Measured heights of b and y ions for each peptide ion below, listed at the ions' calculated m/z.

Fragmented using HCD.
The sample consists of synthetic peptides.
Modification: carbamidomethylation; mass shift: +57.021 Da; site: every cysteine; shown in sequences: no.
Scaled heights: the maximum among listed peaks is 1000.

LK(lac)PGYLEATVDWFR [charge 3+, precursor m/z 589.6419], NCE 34
175.119: 243 = y1;
312.150: 11 = y4 2+;
314.207: 467 = b2;
322.187: 119 = y2;
361.685: 13 = y5 2+;
372.718: 33 = b6 2+;
437.239: 42 = b7 2+;
468.282: 84 = b4;
508.267: 759 = y3;
623.294: 1000 = y4;
631.345: 523 = b5;
722.362: 570 = y5;
723.369: 287 = b12 2+;
744.429: 349 = b6;
823.410: 594 = y6;
873.472: 138 = b7;
894.447: 507 = y7;
944.509: 39 = b8;
1023.489: 217 = y8;
1136.573: 29 = y9;
1356.658: 16 = y11

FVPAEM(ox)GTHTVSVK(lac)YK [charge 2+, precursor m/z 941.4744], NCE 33
147.113: 113 = y1;
247.144: 96 = b2;
310.176: 275 = y2;
510.292: 266 = y3;
609.361: 33 = y4;
669.840: 70 = y11 2+;
696.393: 204 = y5;
734.361: 40 = y12 2+;
769.880: 51 = y13 2+;
795.461: 101 = y6;
818.406: 1000 = y14 2+;
896.509: 131 = y7;
986.440: 33 = b9;
1033.568: 140 = y8;
1134.615: 48 = y9;
1191.637: 147 = y10;
1338.672: 44 = y11;
1572.773: 86 = b14;
1635.805: 93 = y14

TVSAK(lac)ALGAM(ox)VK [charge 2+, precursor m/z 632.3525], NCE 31
147.113: 878 = y1;
201.123: 1000 = b2;
246.181: 86 = y2;
288.155: 255 = b3;
359.193: 399 = b4;
393.217: 74 = y3;
453.260: 349 = y8 2+;
464.254: 182 = y4;
488.778: 21 = y9 2+;
521.275: 343 = y5;
532.294: 161 = y10 2+;
559.300: 78 = b11 2+;
559.309: 78 = b5;
630.346: 25 = b6;
634.359: 482 = y6;
705.396: 972 = y7;
905.512: 294 = y8;
976.550: 482 = y9;
1018.524: 20 = b10;
1063.582: 501 = y10;
1117.592: 150 = b11

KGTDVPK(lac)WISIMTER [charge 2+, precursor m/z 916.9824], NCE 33
175.119: 159 = y1;
186.124: 45 = b2;
287.171: 73 = b3;
304.162: 14 = y2;
402.198: 184 = b4;
405.209: 32 = y3;
501.267: 194 = b5;
536.250: 53 = y4;
649.334: 34 = y5;
666.853: 61 = y10 2+;
736.366: 123 = y6;
798.436: 23 = b7;
849.450: 105 = y7;
984.515: 22 = b8;
1035.529: 152 = y8;
1097.599: 17 = b9;
1235.645: 70 = y9;
1332.698: 1000 = y10;
1431.766: 117 = y11;
1529.803: 15 = b13;
1546.793: 28 = y12;
1647.841: 13 = y13;
1704.863: 56 = y14

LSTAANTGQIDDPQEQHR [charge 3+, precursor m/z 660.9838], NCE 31
175.119: 397 = y1;
201.123: 331 = b2;
285.143: 29 = y4 2+;
302.171: 98 = b3;
312.178: 244 = y2;
373.208: 58 = b4;
397.699: 469 = y6 2+;
440.236: 199 = y3;
444.245: 76 = b5;
455.212: 170 = y7 2+;
512.726: 38 = y8 2+;
558.288: 67 = b6;
569.268: 215 = y9 2+;
569.279: 215 = y4;
633.297: 63 = y10 2+;
659.336: 4 = b7;
661.808: 307 = y11 2+;
697.338: 71 = y5;
712.332: 145 = y12 2+;
769.353: 222 = y13 2+;
794.390: 1000 = y6;
804.872: 216 = y14 2+;
840.390: 34 = y15 2+;
844.416: 12 = b9;
890.914: 143 = y16 2+;
903.916: 6 = b17 2+;
909.417: 328 = y7;
934.430: 51 = y17 2+;
957.500: 12 = b10;
1024.444: 358 = y8;
1137.528: 199 = y9;
1265.587: 50 = y10;
1322.608: 96 = y11;
1423.656: 57 = y12;
1537.699: 9 = y13

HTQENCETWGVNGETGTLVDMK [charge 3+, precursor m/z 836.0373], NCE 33
147.113: 521 = y1;
239.114: 225 = b2;
278.153: 467 = y2;
393.180: 502 = y3;
492.249: 302 = y4;
496.215: 112 = b4;
605.333: 194 = y5;
610.258: 231 = b5;
706.380: 208 = y6;
757.310: 94 = b13 2+;
763.402: 1000 = y7;
770.289: 222 = b6;
804.390: 970 = y15 2+;
864.450: 679 = y8;
899.331: 435 = b7;
993.492: 184 = y9;
1000.379: 665 = b8;
1050.514: 644 = y10;
1164.557: 764 = y11;
1186.458: 271 = b9;
1243.480: 656 = b10;
1320.646: 296 = y13;
1342.548: 167 = b11

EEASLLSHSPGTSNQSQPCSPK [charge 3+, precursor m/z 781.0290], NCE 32
147.113: 60 = y1;
244.166: 218 = y2;
259.092: 159 = b2;
294.644: 84 = y5 2+;
330.130: 118 = b3;
331.198: 165 = y3;
402.189: 15 = y7 2+;
417.162: 24 = b4;
434.214: 11 = b8 2+;
466.219: 92 = y8 2+;
477.730: 17 = b9 2+;
491.228: 67 = y4;
526.256: 13 = b10 2+;
530.246: 35 = b5;
566.756: 3 = y10 2+;
588.281: 1000 = y5;
617.280: 38 = y11 2+;
643.330: 17 = b6;
694.317: 88 = y13 2+;
716.340: 51 = y6;
730.362: 11 = b7;
737.833: 61 = y14 2+;
769.858: 46 = b15 2+;
803.372: 305 = y7;
806.363: 14 = y15 2+;
813.374: 6 = b16 2+;
849.879: 13 = y16 2+;
867.421: 407 = b8;
877.403: 34 = b17 2+;
906.421: 33 = y17 2+;
931.430: 40 = y8;
954.453: 98 = b9;
962.963: 24 = y18 2+;
1006.479: 50 = y19 2+;
1041.997: 100 = y20 2+;
1045.473: 64 = y9;
1049.461: 29 = b20 2+;
1051.505: 15 = b10;
1108.527: 39 = b11;
1132.505: 45 = y10;
1209.575: 9 = b12;
1290.574: 42 = y12;
1387.627: 89 = y13;
1474.659: 18 = y14

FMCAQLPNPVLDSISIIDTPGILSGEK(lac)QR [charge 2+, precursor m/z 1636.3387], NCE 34
175.119: 178 = y1;
503.294: 160 = y3;
689.358: 231 = y5;
776.390: 319 = y6;
889.474: 417 = y7;
1156.632: 1000 = y10;
1257.680: 702 = y11;
1372.707: 388 = y12;
1485.791: 384 = y13;
1685.907: 274 = y15

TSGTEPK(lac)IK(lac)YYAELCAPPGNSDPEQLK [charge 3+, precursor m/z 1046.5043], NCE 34
147.113: 140 = y1;
189.087: 48 = b2;
260.197: 109 = y2;
388.255: 74 = y3;
476.199: 112 = b5;
542.767: 132 = y10 2+;
591.293: 659 = y11 2+;
614.351: 741 = y5;
773.368: 109 = b7;
816.410: 78 = y7;
886.452: 168 = b8;
987.474: 177 = y9;
1084.527: 363 = y10;
1086.568: 188 = b9;
1181.580: 1000 = y11;
1249.631: 112 = b10;
1252.617: 174 = y12;
1283.131: 102 = y21 2+;
1483.731: 62 = b12;
1612.774: 62 = b13

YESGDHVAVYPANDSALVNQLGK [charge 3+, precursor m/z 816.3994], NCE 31
147.113: 134 = y1;
204.134: 440 = y2;
280.164: 8 = y5 2+;
293.113: 160 = b2;
317.218: 174 = y3;
329.698: 19 = y6 2+;
345.130: 2 = b6 2+;
386.240: 25 = y7 2+;
394.664: 34 = b7 2+;
421.758: 2 = y8 2+;
430.183: 80 = b8 2+;
437.167: 5 = b4;
445.277: 97 = y4;
479.717: 80 = b9 2+;
552.194: 16 = b5;
559.320: 755 = y5;
579.809: 7 = y11 2+;
609.775: 61 = b11 2+;
645.293: 15 = b12 2+;
658.388: 617 = y6;
663.854: 328 = y13 2+;
689.253: 128 = b6;
702.315: 47 = b13 2+;
745.386: 105 = y14 2+;
759.828: 30 = b14 2+;
771.472: 578 = y7;
788.321: 193 = b7;
803.344: 36 = b15 2+;
838.863: 52 = b16 2+;
842.509: 352 = y8;
859.358: 396 = b8;
895.405: 42 = b17 2+;
929.541: 433 = y9;
958.427: 1000 = b9;
1044.568: 224 = y10;
1065.990: 10 = b20 2+;
1121.490: 745 = b10;
1142.564: 34 = y22 2+;
1158.611: 264 = y11;
1218.543: 13 = b11;
1229.648: 166 = y12;
1289.580: 99 = b12;
1326.701: 109 = y13;
1403.623: 22 = b13;
1489.765: 20 = y14;
1518.650: 18 = b14;
1605.682: 2 = b15;
1676.719: 8 = b16;
1888.871: 5 = b18

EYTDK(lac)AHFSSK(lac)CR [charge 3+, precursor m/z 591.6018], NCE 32
175.119: 1000 = y1;
293.113: 123 = b2;
311.652: 33 = y4 2+;
428.703: 35 = y6 2+;
535.266: 59 = y3;
576.254: 45 = b9 2+;
690.322: 13 = y10 2+;
740.846: 68 = y11 2+;
780.341: 8 = b6;
1238.532: 21 = b10